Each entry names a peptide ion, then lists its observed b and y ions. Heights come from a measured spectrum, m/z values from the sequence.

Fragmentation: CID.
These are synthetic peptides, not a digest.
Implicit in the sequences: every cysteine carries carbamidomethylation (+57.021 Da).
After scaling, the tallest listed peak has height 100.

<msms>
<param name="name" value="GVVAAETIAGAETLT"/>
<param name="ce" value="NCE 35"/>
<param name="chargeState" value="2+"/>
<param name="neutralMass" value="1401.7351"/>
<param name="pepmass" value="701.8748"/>
<x>233.150 256.166 327.203 334.197 398.240 463.240 527.282 534.277 591.298 628.330 662.336 741.414 775.420 812.451 869.473 876.467 940.510 1005.510 1069.552 1076.547 1147.584 1170.600 1283.684</x>
<int>4 4 7 4 7 15 29 5 30 100 38 28 6 34 4 37 33 11 18 27 4 19 12</int>
<annotation>"y2" "b3" "b4" "y3" "b5" "y4" "b6" "y5" "y6" "b7" "y7" "b8" "y8" "b9" "b10" "y9" "b11" "y10" "b12" "y11" "y12" "b13" "b14"</annotation>
</msms>

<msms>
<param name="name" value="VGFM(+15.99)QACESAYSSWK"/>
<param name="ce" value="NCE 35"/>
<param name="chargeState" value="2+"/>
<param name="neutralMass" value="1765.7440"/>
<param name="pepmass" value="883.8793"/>
<x>304.166 333.192 414.698 420.224 451.201 479.219 507.256 559.235 579.260 594.753 650.297 670.320 732.300 741.357 805.834 810.327 828.389 834.345 939.370 957.431 1026.402 1097.439 1117.462 1188.499 1260.502 1316.558 1347.534 1434.566 1463.593 1620.646 1667.683</x>
<int>7 11 2 20 15 2 58 3 11 5 18 45 34 32 38 13 56 19 18 39 8 15 100 72 28 33 5 9 5 4 1</int>
<annotation>"b3" "y2" "y7(2+)" "y3" "b4" "y8(2+)" "y4" "y9(2+)" "b5" "y10(2+)" "b6" "y5" "y12(2+)" "y6" "y13(2+)" "b7" "y7" "y14(2+)" "b8" "y8" "b9" "b10" "y9" "y10" "b11" "y11" "b12" "b13" "y12" "b14" "y14"</annotation>
</msms>

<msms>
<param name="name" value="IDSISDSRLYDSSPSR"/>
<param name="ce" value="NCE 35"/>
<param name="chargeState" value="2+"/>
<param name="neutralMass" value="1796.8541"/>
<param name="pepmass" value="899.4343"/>
<x>262.151 316.150 359.204 429.234 446.236 462.725 494.259 516.266 533.268 540.775 575.791 584.291 631.293 633.304 641.805 648.295 676.820 685.321 718.325 720.336 741.863 785.379 811.358 812.378 842.892 874.427 924.442 987.511 1080.543 1150.574 1167.575 1265.601 1282.602 1352.633 1369.634 1439.665 1536.718 1623.750</x>
<int>1 1 2 1 2 1 1 1 61 1 2 43 1 1 1 3 1 1 1 1 1 100 4 1 1 2 4 1 1 3 2 59 1 4 1 3 1 1</int>
<annotation>"y2" "b3" "y3" "b4" "y4" "y8(2+)" "b9(2+)" "b5" "y5" "y9(2+)" "b10(2+)" "y10(2+)" "b6" "b11(2+)" "y11(2+)" "y6" "b12(2+)" "y12(2+)" "b7" "b13(2+)" "y13(2+)" "y14(2+)" "y7" "b15(2+)" "y15(2+)" "b8" "y8" "b9" "y9" "b10" "y10" "b11" "y11" "b12" "y12" "b13" "b14" "b15"</annotation>
</msms>

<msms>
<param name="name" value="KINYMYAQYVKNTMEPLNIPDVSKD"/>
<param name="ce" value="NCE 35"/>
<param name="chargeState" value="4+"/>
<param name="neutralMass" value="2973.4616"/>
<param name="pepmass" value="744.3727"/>
<x>242.186 260.150 262.140 282.137 330.664 349.172 356.229 387.206 407.202 444.227 448.240 468.244 500.769 506.259 506.750 519.293 539.941 549.295 563.267 567.622 583.621 588.281 600.645 613.817 626.636 637.816 650.333 660.320 679.337 696.681 697.686 758.884 775.719 786.882 804.741 809.408 813.396 819.399 843.083 850.930 873.754 874.929 876.106 884.433 887.447 900.464 905.117 911.768 939.450 947.815 949.463 981.996 987.976 1000.531 1012.492 1044.518 1081.544 1097.584 1101.540 1158.082 1163.075 1175.555 1226.626 1228.595 1264.122 1274.624 1310.127 1313.656 1357.172 1357.667 1402.719 1516.762 1617.809 1748.850 1877.892</x>
<int>1 1 1 1 7 3 1 1 1 1 2 1 1 1 1 1 2 36 2 1 1 2 1 3 2 3 3 65 1 5 3 1 1 1 1 10 2 1 1 1 1 17 9 2 17 3 7 1 100 13 1 1 1 2 2 9 2 7 22 21 1 1 1 1 1 2 1 1 1 1 1 1 1 1 1</int>
<annotation>"b2" "b4(2+)" "y2" "y5(2+)" "y6(2+)" "y3" "b3" "y7(2+)" "b6(2+)" "y8(2+)" "y4" "b11(3+)" "y9(2+)" "b12(3+)" "b8(2+)" "b4" "b13(3+)" "y10(2+)" "y5" "y15(3+)" "b14(3+)" "b9(2+)" "y16(3+)" "y11(2+)" "b15(3+)" "b10(2+)" "b5" "y6" "y12(2+)" "b17(3+)" "y18(3+)" "b12(2+)" "y20(3+)" "y14(2+)" "b20(3+)" "b13(2+)" "b6" "y21(3+)" "b21(3+)" "y15(2+)" "y22(3+)" "b14(2+)" "b22(3+)" "b7" "y8" "y16(2+)" "b23(3+)" "y23(3+)" "b15(2+)" "b24(3+)" "y24(3+)" "y17(2+)" "b16(2+)" "y9" "b8" "b17(2+)" "y19(2+)" "y10" "b18(2+)" "b19(2+)" "y20(2+)" "b9" "y11" "y21(2+)" "b21(2+)" "b10" "y22(2+)" "b22(2+)" "b23(2+)" "y12" "b11" "b12" "b13" "b14" "b15"</annotation>
</msms>